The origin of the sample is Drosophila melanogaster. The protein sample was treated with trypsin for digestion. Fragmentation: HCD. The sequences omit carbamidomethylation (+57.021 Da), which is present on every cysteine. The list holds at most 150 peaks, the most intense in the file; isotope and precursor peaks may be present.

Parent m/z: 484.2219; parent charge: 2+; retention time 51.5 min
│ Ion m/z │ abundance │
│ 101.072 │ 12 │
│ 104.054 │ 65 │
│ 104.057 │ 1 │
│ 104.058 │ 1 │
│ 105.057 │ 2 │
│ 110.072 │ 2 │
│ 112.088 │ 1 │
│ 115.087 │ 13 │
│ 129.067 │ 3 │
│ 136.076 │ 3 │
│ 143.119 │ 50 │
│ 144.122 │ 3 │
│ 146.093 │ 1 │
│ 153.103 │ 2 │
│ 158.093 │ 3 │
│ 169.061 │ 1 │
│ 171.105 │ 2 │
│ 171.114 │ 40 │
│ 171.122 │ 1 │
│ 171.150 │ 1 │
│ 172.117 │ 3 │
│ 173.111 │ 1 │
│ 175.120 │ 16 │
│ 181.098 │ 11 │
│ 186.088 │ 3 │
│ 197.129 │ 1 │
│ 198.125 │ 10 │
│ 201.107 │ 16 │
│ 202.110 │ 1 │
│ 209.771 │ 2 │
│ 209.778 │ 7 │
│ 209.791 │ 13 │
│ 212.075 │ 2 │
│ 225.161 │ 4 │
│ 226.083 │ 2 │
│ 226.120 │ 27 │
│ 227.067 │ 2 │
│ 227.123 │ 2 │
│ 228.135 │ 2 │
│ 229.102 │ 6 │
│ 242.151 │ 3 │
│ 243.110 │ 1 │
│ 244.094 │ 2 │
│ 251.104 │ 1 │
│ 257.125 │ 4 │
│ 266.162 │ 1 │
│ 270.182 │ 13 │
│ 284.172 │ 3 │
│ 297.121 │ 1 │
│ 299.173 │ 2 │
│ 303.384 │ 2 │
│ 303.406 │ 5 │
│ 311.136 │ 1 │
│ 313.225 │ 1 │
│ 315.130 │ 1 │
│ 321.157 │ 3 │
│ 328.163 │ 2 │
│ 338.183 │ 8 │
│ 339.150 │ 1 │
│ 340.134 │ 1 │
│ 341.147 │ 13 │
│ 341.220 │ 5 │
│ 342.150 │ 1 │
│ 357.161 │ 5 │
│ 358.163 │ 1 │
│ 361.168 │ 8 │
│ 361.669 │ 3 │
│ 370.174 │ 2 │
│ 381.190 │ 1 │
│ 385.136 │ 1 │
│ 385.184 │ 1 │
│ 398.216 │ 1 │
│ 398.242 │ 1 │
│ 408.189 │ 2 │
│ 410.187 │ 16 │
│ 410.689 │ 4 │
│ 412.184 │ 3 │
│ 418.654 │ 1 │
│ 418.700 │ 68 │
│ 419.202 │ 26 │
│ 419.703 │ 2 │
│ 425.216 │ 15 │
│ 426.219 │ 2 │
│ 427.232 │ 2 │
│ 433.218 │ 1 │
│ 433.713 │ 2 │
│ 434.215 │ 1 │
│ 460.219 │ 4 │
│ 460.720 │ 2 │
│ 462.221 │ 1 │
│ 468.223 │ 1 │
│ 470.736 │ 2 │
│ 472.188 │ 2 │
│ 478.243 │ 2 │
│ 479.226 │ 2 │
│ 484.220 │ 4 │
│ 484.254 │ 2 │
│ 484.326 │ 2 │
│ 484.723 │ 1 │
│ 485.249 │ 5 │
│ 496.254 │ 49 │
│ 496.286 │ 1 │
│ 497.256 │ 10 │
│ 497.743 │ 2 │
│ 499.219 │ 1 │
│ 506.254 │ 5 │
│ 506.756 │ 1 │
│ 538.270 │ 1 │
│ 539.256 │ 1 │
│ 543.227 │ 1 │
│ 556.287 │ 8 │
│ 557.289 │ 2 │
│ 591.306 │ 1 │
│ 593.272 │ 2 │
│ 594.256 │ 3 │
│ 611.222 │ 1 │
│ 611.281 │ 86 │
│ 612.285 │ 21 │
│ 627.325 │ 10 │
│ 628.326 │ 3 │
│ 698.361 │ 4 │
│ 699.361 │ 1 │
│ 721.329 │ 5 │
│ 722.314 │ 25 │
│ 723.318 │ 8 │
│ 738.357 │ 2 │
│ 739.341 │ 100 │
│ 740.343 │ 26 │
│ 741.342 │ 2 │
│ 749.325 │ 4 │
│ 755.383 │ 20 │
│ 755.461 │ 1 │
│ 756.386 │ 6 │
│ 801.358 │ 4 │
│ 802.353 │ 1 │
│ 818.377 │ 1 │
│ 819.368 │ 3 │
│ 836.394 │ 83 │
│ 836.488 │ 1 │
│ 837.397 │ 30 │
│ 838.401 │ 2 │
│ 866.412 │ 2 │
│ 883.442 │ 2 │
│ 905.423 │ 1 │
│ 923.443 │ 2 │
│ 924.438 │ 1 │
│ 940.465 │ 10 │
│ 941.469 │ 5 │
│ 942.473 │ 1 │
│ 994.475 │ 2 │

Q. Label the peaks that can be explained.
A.
175.120,y1 +R
338.183,y2 +Y
425.216,y3 +S
496.254,y4 +A
611.281,y5 +D
739.341,y6 +Q
370.174,y6^2
836.394,y7 +P
418.700,y7^2
229.102,b2 +MP
357.161,b3 +Q
472.188,b4 +D
543.227,b5 +A
158.093,y1-NH3
321.157,y2-NH3
408.189,y3-NH3
478.243,y4-H2O
479.226,y4-NH3
593.272,y5-H2O
594.256,y5-NH3
721.329,y6-H2O
722.314,y6-NH3
361.168,y6-H2O^2
818.377,y7-H2O
819.368,y7-NH3
410.187,y7-NH3^2
339.150,b3-H2O
340.134,b3-NH3
201.107,a2
484.220,p^2
198.125,internal-PQ-CO
226.120,internal-PQ
244.094,internal-QD
251.104,internal-SY
315.130,internal-QDA
341.147,internal-PQD
412.184,internal-PQDA
499.219,internal-PQDAS
101.072,imm. Q
104.054,imm. M
112.088,imm. R-NH3
136.076,imm. Y
105.057,imm. M+i
202.110,a2+i
227.123,internal-PQ+i
342.150,internal-PQD+i
358.163,b3+i
361.669,y6-H2O^2+i
410.689,y7-NH3^2+i
419.202,y7^2+i
419.703,y7^2+2i
426.219,y3+i
484.723,p^2+i
497.256,y4+i
612.285,y5+i
723.318,y6-NH3+i
740.343,y6+i
741.342,y6+2i
837.397,y7+i
838.401,y7+2i

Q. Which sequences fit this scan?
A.
1) MPQDASYR	confident, 99%
Another precursor seems to contribute: AVVAVAGQGAAASNHK/3 at m/z 484.26, with b2 171.114, b3 270.182, y2 284.172, b4 341.220, y3 398.216, y4 485.249, y5 556.287, y6 627.325, y7 698.361, y8 755.383, y9 883.442, y10 940.465